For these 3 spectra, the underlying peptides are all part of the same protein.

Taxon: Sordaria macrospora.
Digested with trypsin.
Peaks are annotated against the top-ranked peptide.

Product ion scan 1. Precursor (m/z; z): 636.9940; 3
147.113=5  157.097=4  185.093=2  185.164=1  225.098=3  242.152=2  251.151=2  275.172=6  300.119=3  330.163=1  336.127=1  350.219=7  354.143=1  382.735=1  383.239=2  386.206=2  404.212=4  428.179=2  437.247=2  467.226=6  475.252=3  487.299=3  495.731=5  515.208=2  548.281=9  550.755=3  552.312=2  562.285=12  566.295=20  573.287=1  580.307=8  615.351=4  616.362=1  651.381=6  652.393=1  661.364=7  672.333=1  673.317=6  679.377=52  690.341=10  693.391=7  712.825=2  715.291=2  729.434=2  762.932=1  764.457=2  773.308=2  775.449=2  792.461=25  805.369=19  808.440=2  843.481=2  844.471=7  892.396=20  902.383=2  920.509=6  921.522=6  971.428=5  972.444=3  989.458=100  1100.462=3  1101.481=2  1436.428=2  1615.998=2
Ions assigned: y10 at 989.458, b6 at 679.377, b7 at 792.461, b5 at 566.295, y9 at 892.396, y8 at 805.369, y6 at 562.285, y7 at 690.341, b5-H2O at 548.281, b6-H2O at 661.364, b3 at 350.219, a6 at 651.381, y7-NH3 at 673.317, y3 at 275.172, b8 at 920.509, internal-LHSE at 467.226, y10-H2O at 971.428, y1 at 147.113, internal-PS-CO at 157.097, y4 at 404.212, y10-NH3 at 972.444, internal-PSD at 300.119, internal-HS at 225.098, y11-NH3^2+ at 550.755, y5 at 475.252, internal-PS at 185.093, internal-QPSD at 428.179, internal-PSDQS at 515.208, b4 at 437.247, internal-LH at 251.151, internal-LQ at 242.152, y4-H2O at 386.206, y13^2+ at 672.333, a2 at 185.164, internal-SEL at 330.163, internal-HSE at 354.143, internal-HSE-H2O at 336.127
First choice: VLHSELLQPSDQSAEGAK [0.99]

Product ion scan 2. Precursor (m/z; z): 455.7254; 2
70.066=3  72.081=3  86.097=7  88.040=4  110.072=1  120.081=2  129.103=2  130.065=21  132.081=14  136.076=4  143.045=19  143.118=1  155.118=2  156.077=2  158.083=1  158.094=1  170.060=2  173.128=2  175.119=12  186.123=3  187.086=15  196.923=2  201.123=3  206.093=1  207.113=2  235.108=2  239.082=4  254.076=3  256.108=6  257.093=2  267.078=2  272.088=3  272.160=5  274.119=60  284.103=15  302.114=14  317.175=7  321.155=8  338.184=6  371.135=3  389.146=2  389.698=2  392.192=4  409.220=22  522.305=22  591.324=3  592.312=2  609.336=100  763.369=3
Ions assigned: y5 at 609.336, a2 at 274.119, y4 at 522.305, y3 at 409.220, b2-H2O at 284.103, b2 at 302.114, y1 at 175.119, y2-NH3 at 321.155, L/I immonium at 86.097, y2 at 338.184, internal-SLA at 272.160, y3-NH3 at 392.192, Y immonium at 136.076, a1 at 88.040, b3-H2O at 371.135, y5-H2O at 591.324, internal-SL at 201.123, internal-SL-CO at 173.128, y5-NH3 at 592.312, internal-AY-CO at 207.113, b3 at 389.146, y6-NH3^2+ at 389.698, internal-AY at 235.108, y1-NH3 at 158.094
First choice: DWSLAYR [0.99]

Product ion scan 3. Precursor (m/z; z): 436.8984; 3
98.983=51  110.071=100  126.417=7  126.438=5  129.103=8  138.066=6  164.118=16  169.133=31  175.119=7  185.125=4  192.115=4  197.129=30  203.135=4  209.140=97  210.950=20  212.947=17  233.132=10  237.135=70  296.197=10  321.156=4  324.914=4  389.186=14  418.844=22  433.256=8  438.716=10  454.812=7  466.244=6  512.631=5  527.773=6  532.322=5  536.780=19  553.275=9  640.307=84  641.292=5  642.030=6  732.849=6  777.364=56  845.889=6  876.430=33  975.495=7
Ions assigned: H immonium at 110.071, a2 at 209.140, y5 at 640.307, b2 at 237.135, y6 at 777.364, y7 at 876.430, internal-VP-CO at 169.133, internal-VP at 197.129, y9^2+ at 536.780, y6^2+ at 389.186, internal-VPV at 296.197, y7^2+ at 438.716, y4 at 553.275, b4 at 433.256, y1 at 175.119, y8 at 975.495, y9-H2O^2+ at 527.773, y3 at 466.244, b5 at 532.322, y2-NH3 at 321.156
First choice: HVPVVHSSQYR [0.99]

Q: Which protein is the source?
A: DUF6314 domain-containing protein (SMACR_01467, A0A8S8ZS00).

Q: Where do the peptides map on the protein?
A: VLHSELLQPSDQSAEGAK (53-70), HVPVVHSSQYR (111-121), DWSLAYR (668-674).

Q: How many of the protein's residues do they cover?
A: Covered residues: 36/690 (5%).